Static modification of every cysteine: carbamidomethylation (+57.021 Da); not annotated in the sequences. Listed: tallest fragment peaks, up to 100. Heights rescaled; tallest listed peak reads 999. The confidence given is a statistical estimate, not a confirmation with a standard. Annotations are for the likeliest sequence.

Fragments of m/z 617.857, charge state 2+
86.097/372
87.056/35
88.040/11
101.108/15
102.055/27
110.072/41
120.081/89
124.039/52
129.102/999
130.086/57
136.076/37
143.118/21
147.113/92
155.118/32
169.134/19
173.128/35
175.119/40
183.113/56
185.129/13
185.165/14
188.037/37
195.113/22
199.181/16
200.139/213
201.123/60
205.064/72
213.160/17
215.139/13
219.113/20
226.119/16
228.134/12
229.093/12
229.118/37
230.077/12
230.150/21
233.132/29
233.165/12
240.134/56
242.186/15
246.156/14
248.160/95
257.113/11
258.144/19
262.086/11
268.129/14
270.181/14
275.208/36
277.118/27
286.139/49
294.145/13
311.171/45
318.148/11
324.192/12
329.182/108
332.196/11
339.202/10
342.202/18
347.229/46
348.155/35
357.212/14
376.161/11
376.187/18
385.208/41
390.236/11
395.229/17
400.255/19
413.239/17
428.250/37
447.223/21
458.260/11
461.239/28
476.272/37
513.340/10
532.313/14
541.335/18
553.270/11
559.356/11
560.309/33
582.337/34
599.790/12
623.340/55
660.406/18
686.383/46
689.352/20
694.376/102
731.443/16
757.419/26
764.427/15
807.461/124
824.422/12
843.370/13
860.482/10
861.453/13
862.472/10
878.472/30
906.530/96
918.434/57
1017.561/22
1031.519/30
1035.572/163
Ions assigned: y1 at 147.113, y2 at 248.160, y3 at 347.229, y4 at 476.272, y5 at 623.340, y6 at 694.376, y7 at 807.461, y8 at 906.530, y9 at 1035.572, y10 2+ at 582.337, b2 at 200.139, b3 at 329.182, b4 at 428.250, b5 at 541.335, y1-H2O at 129.102, y1-NH3 at 130.086, y2-H2O at 230.150, y4-H2O at 458.260, y7-H2O 2+ at 395.229, y9-H2O at 1017.561, b2-NH3 at 183.113, b3-H2O at 311.171, a4 at 400.255, a5 at 513.340, VT-CO internal at 173.128, LA internal at 185.129, VL-CO internal at 185.165, VT internal at 201.123, VL internal at 213.160, AF internal at 219.113, EV internal at 229.118, KE-H2O internal at 240.134, KE internal at 258.144, FE internal at 277.118, EVL-H2O internal at 324.192, LAF internal at 332.196, KEV-H2O internal at 339.202, EVL internal at 342.202, AFE internal at 348.155, KEV internal at 357.212, FEV internal at 376.187, EVLA internal at 413.239, AFEV internal at 447.223, LAFE internal at 461.239, imm. L/I at 86.097, imm. K at 101.108, imm. E at 102.055, imm. F at 120.081
Candidate peptides:
#1 AKEVLAFEVTK [very strong]
Molecular formula: C57H95N13O17 | Explained intensity: 74% | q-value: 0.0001 | Protein match: Tyrosine--tRNA ligase (tyrS, A0A1H2XM92) | Taxon: Tepidimicrobium xylanilyticum | Order not shown by the fragments: none

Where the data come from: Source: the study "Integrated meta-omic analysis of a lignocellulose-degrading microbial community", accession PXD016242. Conditions of this sample: organism: SEM1b microbial consortium (Ruminiclostridium thermocellum, Coprothermobacter proteolyticus, Methanothermobacter thermautotrophicus and others); material: cells from culture; medium: spruce cellulose medium; time: 23 h. The peptides come from proteins digested with trypsin. Setup: Q Exactive, HCD.